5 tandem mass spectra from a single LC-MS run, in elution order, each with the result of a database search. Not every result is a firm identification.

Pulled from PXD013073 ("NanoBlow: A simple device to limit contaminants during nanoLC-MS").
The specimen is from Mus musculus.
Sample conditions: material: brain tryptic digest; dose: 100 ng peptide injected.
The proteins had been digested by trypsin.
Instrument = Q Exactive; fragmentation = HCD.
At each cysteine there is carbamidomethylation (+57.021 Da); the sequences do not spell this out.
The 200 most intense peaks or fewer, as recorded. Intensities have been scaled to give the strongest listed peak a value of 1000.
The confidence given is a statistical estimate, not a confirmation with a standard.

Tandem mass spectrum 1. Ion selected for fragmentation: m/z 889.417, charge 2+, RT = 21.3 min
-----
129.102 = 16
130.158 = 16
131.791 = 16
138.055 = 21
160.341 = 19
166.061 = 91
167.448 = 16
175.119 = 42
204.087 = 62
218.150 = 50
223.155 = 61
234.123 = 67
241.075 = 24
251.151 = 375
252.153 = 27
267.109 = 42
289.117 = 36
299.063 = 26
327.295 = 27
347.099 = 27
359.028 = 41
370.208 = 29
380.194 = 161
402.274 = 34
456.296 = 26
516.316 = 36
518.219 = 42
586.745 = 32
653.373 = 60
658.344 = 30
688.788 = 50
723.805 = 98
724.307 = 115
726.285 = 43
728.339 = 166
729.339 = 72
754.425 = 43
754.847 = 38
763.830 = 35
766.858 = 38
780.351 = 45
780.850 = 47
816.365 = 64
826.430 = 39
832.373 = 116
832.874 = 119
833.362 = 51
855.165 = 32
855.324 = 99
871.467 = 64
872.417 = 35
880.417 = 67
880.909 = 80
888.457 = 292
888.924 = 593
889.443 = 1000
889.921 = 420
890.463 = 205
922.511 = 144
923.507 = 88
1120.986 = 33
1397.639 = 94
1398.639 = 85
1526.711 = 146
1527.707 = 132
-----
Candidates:
#1 IHEGCEEPATHNALAK with an M+1 precursor, highly likely, 90%
Elemental formula: C74H117N23O26S; Monoisotopic mass: 1775.8261 Da; Order not fixed by the main ion series: G4-E6, P8-A9, A15-K16
Assigned peaks: 129.102 -> y_1-H2O, 218.150 -> y_2, 223.155 -> a_2, 251.151 -> b_2, 252.153 -> b_2+i, 267.109 -> int HE, 347.099 -> int EGC, 370.208 -> int NALA, 380.194 -> b_3, 402.274 -> y_4, 516.316 -> y_5, 653.373 -> y_6, 723.805 -> b_13²⁺, 724.307 -> b_13²⁺+i, 726.285 -> b_6, 754.425 -> y_7, 754.847 -> y_14-H2O²⁺, 780.351 -> b_14²⁺, 780.850 -> b_14²⁺+i, 832.373 -> y_15²⁺, 832.874 -> y_15²⁺+i, 855.324 -> b_7, 880.417 -> parent-NH3²⁺, 888.924 -> parent²⁺, 922.511 -> y_9, 923.507 -> y_9+i, 1397.639 -> y_13, 1398.639 -> y_13+i, 1526.711 -> y_14, 1527.707 -> y_14+i

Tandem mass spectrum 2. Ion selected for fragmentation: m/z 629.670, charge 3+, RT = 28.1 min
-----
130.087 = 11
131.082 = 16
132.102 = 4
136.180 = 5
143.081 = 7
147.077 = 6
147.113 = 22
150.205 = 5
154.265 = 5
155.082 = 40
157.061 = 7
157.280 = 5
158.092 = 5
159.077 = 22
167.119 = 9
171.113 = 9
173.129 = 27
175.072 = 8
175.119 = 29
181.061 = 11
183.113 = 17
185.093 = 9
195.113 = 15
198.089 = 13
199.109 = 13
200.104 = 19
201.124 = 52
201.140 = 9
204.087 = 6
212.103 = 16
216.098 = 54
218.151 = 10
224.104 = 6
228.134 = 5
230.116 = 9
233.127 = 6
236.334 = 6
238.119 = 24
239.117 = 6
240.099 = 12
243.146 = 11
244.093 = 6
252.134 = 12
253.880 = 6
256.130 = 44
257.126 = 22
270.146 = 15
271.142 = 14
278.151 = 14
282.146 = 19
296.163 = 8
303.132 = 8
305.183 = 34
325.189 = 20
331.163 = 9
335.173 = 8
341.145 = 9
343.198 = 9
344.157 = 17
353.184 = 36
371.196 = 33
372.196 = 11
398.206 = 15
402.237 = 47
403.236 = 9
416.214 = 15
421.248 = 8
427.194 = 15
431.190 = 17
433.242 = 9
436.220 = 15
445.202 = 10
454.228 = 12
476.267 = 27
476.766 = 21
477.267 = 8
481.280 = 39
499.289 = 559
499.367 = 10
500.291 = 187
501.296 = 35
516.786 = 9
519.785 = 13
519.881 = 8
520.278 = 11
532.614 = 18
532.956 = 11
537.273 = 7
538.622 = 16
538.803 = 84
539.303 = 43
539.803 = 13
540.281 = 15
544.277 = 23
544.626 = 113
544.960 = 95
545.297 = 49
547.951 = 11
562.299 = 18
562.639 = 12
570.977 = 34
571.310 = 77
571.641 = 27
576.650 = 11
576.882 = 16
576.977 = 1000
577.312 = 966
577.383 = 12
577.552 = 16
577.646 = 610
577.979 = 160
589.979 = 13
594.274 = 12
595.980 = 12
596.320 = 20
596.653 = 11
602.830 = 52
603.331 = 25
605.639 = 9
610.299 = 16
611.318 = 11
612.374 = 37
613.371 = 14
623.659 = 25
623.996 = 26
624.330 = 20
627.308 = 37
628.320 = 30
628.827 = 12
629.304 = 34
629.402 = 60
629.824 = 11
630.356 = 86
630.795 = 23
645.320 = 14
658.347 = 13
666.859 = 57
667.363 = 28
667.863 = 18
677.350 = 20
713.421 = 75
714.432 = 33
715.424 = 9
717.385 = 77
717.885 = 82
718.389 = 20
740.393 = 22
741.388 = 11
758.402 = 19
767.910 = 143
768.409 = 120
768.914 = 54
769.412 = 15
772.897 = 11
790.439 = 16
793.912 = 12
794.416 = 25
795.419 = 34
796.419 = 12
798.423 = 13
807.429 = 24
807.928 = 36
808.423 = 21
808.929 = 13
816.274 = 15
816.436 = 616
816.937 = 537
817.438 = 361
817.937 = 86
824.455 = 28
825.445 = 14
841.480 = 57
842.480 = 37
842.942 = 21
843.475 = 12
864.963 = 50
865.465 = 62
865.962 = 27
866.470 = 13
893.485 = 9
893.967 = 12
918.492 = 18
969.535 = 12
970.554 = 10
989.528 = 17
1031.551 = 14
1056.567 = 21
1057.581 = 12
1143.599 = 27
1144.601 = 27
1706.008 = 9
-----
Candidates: no peptide assigned

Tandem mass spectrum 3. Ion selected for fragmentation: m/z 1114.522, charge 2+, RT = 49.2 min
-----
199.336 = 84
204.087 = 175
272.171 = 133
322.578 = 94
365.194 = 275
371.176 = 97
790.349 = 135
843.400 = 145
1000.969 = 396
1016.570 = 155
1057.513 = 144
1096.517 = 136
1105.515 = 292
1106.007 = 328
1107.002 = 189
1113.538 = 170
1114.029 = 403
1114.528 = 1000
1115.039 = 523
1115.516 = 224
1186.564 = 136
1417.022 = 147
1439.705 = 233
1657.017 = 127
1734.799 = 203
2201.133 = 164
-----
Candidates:
#1 NLHQ[+0.9840]SNFSLSGAQIDDNNPR, more likely than not, 65%
#2 NLHQSNFSLSGAQIDDNNPR with an M+1 precursor, less likely, 15%
#3 NLHQSN[+0.9840]FSLSGAQIDDNNPR, less likely, 5%
Assigned peaks (first sequence): 272.171 -> y_2, 365.194 -> b_3, 843.400 -> y_7, 1000.969 -> y_18²⁺, 1057.513 -> y_19²⁺, 1105.515 -> parent-H2O²⁺, 1106.007 -> parent-H2O²⁺+i, 1114.528 -> parent²⁺, 1115.039 -> parent²⁺+i, 1186.564 -> b_11, 1734.799 -> y_16

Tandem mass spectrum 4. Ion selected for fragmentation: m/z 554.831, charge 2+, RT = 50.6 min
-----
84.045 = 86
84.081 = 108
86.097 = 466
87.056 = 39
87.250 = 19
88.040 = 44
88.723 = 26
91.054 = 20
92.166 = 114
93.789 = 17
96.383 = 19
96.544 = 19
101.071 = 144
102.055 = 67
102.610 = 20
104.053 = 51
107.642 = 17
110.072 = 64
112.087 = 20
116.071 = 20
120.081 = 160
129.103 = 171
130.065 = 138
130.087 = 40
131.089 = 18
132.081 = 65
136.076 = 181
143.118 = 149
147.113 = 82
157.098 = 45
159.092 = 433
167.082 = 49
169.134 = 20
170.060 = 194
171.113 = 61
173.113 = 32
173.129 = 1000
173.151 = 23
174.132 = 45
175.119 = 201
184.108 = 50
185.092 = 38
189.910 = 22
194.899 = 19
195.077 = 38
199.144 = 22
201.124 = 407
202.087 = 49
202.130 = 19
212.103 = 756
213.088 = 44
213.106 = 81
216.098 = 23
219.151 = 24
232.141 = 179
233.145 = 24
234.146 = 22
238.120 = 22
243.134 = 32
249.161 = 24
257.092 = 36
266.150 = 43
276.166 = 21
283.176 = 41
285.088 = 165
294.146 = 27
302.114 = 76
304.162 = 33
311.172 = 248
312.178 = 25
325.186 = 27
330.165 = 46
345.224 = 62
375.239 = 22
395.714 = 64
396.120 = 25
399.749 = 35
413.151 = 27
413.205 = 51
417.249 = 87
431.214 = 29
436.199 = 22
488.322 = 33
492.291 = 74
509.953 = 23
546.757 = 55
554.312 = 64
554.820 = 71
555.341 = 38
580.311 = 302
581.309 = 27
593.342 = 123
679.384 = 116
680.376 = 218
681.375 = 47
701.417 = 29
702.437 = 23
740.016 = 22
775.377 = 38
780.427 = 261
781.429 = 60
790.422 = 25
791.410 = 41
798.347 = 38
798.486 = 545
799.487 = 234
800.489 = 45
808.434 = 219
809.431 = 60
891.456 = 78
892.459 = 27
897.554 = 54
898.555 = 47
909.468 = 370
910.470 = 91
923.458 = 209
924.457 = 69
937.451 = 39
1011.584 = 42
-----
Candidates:
#1 PNVPNVIVTR, almost certain, 99%
Elemental formula: C49H85N15O14; Monoisotopic mass: 1107.6400 Da; Order not fixed by the main ion series: P4-V6
Assigned peaks: 86.097 -> imm L/I, 87.056 -> imm N, 112.087 -> imm R-NH3, 175.119 -> y_1, 184.108 -> a_2, 195.077 -> b_2-NH3, 212.103 -> b_2, 213.106 -> b_2+i, 276.166 -> y_2, 283.176 -> a_3, 294.146 -> b_3-NH3, 311.172 -> b_3, 312.178 -> b_3+i, 375.239 -> y_3, 399.749 -> y_7²⁺, 488.322 -> y_4, 798.486 -> y_7, 799.487 -> y_7+i, 800.489 -> y_7+2i, 897.554 -> y_8, 898.555 -> y_8+i, 1011.584 -> y_9

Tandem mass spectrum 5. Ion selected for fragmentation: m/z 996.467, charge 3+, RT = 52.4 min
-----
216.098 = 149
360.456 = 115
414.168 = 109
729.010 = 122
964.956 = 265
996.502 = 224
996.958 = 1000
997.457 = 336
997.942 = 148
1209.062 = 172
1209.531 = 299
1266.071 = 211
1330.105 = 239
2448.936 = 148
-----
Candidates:
#1 SGALQIESSEETDQGKYECVATN[+0.9840]SAGVR, less likely, 30%
#2 SGALQIESSEETDQ[+0.9840]GKYECVATNSAGVR, less likely, 20%
Assigned peaks (first sequence): 216.098 -> b_3, 1209.531 -> y_22²⁺, 1266.071 -> y_23²⁺, 1330.105 -> y_24²⁺